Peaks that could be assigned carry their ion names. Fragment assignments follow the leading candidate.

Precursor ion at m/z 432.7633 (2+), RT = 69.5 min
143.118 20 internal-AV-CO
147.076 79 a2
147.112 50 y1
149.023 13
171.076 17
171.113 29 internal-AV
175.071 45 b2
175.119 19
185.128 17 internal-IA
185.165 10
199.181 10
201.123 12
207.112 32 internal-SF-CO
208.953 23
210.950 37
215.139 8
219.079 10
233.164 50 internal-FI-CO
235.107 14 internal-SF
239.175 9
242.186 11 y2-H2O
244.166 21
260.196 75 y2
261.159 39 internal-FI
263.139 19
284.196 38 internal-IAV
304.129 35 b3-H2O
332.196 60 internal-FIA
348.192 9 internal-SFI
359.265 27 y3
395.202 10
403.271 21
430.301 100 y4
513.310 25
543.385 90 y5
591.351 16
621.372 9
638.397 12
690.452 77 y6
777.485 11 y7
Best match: SSFIAVIK, confident
Mods: none
Explained intensity: 75%
Backbone bonds with an ion: 7 of 7
Observed mass: 863.512 Da
Peptide ends: one end was not made by the enzyme

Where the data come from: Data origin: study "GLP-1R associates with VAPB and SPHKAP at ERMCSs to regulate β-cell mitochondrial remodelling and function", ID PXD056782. The specimen is from Rattus norvegicus. Proteins were proteolysed with trypsin. Spectra were recorded on Q Exactive using HCD fragmentation.